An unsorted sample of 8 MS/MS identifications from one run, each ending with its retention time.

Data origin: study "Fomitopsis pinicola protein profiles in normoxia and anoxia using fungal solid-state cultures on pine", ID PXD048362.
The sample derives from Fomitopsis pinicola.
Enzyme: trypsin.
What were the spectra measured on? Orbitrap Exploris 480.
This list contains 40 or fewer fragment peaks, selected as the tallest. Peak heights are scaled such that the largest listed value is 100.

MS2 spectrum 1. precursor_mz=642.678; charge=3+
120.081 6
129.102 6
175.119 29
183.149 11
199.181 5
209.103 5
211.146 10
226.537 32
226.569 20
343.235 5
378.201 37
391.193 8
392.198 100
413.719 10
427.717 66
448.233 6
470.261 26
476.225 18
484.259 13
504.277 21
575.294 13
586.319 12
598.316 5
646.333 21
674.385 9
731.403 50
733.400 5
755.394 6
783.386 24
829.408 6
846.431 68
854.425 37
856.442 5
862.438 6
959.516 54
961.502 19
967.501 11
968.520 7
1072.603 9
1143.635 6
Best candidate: [-17.0265]-QNIHVAHAIIDGGILTDR, probability 0.99
Marked peaks:
- y1, 175.119
- y3, 391.193
- y4, 504.277
- y6, 674.385
- y7, 731.403
- y8, 846.431
- y9, 959.516
- y10, 1072.603
- y11, 1143.635
- b4, 476.225
- b5, 575.294
- b6, 646.333
- b7, 783.386
- b7 2+, 392.198
- b8, 854.425
- b8 2+, 427.717
- b9, 967.501
- b9 2+, 484.259
- b11 2+, 598.316
- y8-NH3, 829.408
- a4, 448.233
- a7, 755.394
- int. AH, 209.103
tR = 68.5 min

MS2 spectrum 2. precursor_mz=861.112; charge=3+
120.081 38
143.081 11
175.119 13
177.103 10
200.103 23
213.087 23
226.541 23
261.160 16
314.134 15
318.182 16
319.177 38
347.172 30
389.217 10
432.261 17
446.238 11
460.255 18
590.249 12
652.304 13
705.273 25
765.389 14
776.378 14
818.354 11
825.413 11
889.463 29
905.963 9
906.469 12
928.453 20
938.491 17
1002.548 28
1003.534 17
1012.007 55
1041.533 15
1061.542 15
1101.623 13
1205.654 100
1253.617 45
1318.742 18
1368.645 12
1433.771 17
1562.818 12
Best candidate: AAGFIVPDTFEDLPAVLKETYER, probability 0.99
Marked peaks:
- y1, 175.119
- y6, 825.413
- y7, 938.491
- y10, 1205.654
- y11, 1318.742
- y12, 1433.771
- y13, 1562.818
- y15 2+, 905.963
- y17 2+, 1012.007
- y18 2+, 1061.542
- b2, 143.081
- b3, 200.103
- b4, 347.172
- b5, 460.255
- a4, 319.177
- a5, 432.261
- int. PD, 213.087
- int. FI, 261.160
- int. PDT, 314.134
- int. GFI, 318.182
- int. AGFI, 389.217
- int. PDTFE, 590.249
- int. PDTFED, 705.273
- F immonium, 120.081
- y15 2+ isotope, 906.469
tR = 98.3 min

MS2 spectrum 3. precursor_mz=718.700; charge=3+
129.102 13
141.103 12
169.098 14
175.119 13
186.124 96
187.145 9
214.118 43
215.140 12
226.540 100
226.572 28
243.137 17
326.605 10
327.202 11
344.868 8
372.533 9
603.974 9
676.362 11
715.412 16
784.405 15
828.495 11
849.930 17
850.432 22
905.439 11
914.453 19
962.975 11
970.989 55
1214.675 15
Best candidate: NVLEMESHEEKIQDIIAR, probability 0.99
Marked peaks:
- y1, 175.119
- y6, 715.412
- y7, 828.495
- y10, 1214.675
- y11 2+, 676.362
- y13 2+, 784.405
- y14 2+, 849.930
- y15 2+, 914.453
- y16 2+, 970.989
- b2, 214.118
- b3, 327.202
- y15-H2O 2+, 905.439
- a2, 186.124
- int. LE-CO, 215.140
- int. LE, 243.137
- y14 2+ isotope, 850.432
tR = 57.5 min

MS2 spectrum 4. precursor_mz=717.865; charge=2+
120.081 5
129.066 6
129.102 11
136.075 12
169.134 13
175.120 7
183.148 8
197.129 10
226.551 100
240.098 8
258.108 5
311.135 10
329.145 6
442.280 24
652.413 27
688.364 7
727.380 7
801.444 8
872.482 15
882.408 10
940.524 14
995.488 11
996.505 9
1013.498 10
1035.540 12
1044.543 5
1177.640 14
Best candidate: EQAAYAIGDLVER, probability 0.99
Marked peaks:
- y1, 175.120
- y6, 688.364
- y7, 801.444
- y8, 872.482
- y9, 1035.540
- y11, 1177.640
- b2, 258.108
- b3, 329.145
- b2-H2O, 240.098
- b3-H2O, 311.135
- Y immonium, 136.075
Likely interfering peptide: LAEQHFSSLPVSSNPIPLGR (3+, m/z 717.05): y4 442.280, y6 652.413, y9 940.524, b9 1013.498
tR = 64.2 min

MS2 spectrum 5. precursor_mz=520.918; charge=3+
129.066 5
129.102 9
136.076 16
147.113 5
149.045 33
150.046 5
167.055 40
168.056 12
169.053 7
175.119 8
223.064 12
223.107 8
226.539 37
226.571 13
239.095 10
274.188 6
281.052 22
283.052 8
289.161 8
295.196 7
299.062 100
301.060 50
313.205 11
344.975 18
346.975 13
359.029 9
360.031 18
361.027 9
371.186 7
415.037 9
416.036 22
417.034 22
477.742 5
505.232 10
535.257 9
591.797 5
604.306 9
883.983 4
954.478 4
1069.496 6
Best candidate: AGSYIDGGVHVTDGGR, probability 0.99
Marked peaks:
- y1, 175.119
- y3, 289.161
- y5, 505.232
- y6, 604.306
- y7 2+, 371.186
- y10, 954.478
- y10 2+, 477.742
- y11, 1069.496
- y11 2+, 535.257
- y12 2+, 591.797
- b2, 129.066
- Y immonium, 136.076
tR = 30.8 min

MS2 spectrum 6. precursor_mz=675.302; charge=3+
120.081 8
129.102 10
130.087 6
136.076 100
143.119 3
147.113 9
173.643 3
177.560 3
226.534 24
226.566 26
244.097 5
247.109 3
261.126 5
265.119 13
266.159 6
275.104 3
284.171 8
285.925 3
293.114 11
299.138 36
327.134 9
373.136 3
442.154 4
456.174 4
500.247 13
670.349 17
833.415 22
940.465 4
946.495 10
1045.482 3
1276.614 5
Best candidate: YYEYESDQLYGLSEHK, probability 0.99
Marked peaks:
- y1, 147.113
- y2, 284.171
- y4, 500.247
- y6, 670.349
- y7, 833.415
- y8, 946.495
- y11, 1276.614
- b2, 327.134
- b3, 456.174
- y1-H2O, 129.102
- y1-NH3, 130.087
- y2-H2O, 266.159
- a2, 299.138
- int. YE-CO, 265.119
- int. YE-H2O, 275.104
- int. YE, 293.114
- Y immonium, 136.076
tR = 54.4 min

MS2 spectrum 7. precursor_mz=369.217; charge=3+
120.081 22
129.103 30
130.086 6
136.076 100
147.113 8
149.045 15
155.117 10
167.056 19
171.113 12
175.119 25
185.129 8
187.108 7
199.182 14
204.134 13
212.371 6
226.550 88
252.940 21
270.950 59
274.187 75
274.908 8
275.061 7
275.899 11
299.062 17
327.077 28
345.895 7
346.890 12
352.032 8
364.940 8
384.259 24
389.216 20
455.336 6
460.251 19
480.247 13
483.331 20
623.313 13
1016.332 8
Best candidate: KAIAVYADVR, probability 0.99
Marked peaks:
- y1, 175.119
- y2, 274.187
- y3, 389.216
- y4, 460.251
- y5, 623.313
- b4, 384.259
- b5, 483.331
- a5, 455.336
- Y immonium, 136.076
tR = 24.7 min

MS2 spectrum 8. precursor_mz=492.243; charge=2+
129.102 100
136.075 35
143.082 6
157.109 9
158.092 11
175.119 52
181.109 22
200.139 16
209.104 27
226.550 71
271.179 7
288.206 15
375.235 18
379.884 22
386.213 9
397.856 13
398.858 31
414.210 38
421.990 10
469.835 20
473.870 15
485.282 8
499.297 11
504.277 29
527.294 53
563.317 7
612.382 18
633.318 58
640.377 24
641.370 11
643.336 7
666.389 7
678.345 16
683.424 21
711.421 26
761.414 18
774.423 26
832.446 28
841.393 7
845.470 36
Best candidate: AAYDTSSIR, probability 0.99
Marked peaks:
- y1, 175.119
- y2, 288.206
- y3, 375.235
- y5, 563.317
- y6, 678.345
- y7, 841.393
- b2, 143.082
- y1-H2O, 157.109
- y1-NH3, 158.092
- y2-NH3, 271.179
- Y immonium, 136.075
Likely interfering peptide: RQELLAKEESLR (3+, m/z 491.28): b3 414.210, y4 504.277, b4 527.294, y5 633.318, b5 640.377, b6 711.421, y6 761.414
tR = 21.9 min